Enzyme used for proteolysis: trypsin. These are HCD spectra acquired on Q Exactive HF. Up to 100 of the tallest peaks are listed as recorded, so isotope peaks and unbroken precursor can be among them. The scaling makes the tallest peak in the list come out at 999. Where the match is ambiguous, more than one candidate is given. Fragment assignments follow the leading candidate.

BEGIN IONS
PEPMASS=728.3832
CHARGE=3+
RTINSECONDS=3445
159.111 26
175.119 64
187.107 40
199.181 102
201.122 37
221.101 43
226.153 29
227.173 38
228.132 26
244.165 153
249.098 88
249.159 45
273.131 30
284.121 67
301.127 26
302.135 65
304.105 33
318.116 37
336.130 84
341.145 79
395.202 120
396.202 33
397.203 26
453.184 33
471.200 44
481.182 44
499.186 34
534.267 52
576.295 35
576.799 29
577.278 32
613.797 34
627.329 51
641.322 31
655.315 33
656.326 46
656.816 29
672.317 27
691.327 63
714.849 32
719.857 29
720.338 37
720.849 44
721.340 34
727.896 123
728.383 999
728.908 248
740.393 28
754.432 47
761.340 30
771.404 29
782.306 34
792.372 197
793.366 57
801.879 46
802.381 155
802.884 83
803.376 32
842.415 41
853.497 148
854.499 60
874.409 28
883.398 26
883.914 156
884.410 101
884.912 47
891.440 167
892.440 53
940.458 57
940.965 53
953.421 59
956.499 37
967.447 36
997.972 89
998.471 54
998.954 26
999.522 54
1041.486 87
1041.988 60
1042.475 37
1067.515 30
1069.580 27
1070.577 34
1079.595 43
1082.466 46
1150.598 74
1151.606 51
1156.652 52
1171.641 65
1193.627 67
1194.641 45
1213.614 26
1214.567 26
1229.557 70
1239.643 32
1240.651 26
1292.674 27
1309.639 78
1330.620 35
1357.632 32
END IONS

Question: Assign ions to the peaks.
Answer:
ion	m/z
a2	199.18
b2	227.17
GLG internal	228.13
PEN internal	341.15
y5	577.28
y12-H2O^2	656.82
y6	691.33
prec^3	728.38
b7	754.43
y7	792.37
b8	853.50
b8 13C	854.50
y8-NH3	874.41
y8	891.44
y8 13C	892.44
b10	1079.60
b11	1193.63
b11 13C	1194.64
b12	1292.67
y12	1330.62

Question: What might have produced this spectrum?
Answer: IIGLGHYVPENVVTNDDLSK
Reliability: 99%

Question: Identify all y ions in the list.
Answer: y5, y6, y7, y8 and y12.